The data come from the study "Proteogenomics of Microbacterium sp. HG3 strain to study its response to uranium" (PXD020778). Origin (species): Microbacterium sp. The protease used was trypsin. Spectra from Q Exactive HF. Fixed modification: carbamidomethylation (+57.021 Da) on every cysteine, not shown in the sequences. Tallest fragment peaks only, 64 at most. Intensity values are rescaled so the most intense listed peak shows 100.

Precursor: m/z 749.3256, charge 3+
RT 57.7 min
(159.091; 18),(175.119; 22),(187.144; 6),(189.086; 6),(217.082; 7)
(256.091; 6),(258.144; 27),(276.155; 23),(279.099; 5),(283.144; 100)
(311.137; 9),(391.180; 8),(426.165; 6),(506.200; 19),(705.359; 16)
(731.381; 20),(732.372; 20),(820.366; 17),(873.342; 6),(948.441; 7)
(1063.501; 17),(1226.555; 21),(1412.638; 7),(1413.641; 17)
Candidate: FYDTGSYWYDKSNIDDEK (confident, 99%)
Elemental formula: C102H136N22O36 | Precursor error: +2.8 ppm | Bonds covered: 9 of 17 | Precursor neutral mass: 2244.955 Da | Residues whose order the peaks leave open: F1-Y2, T4-Y7, D10-K11, S12-I14, E17-K18
Matched peaks: 159.09 = imm. W, 189.09 = internal-DT-CO, 217.08 = internal-DT, 258.14 = y2-H2O, 276.16 = y2, 279.10 = internal-YD, 283.14 = a2, 311.14 = b2, 391.18 = y3, 426.17 = b3, 506.20 = y4, 820.37 = y7, 1063.50 = y9, 1226.56 = y10, 1412.64 = y11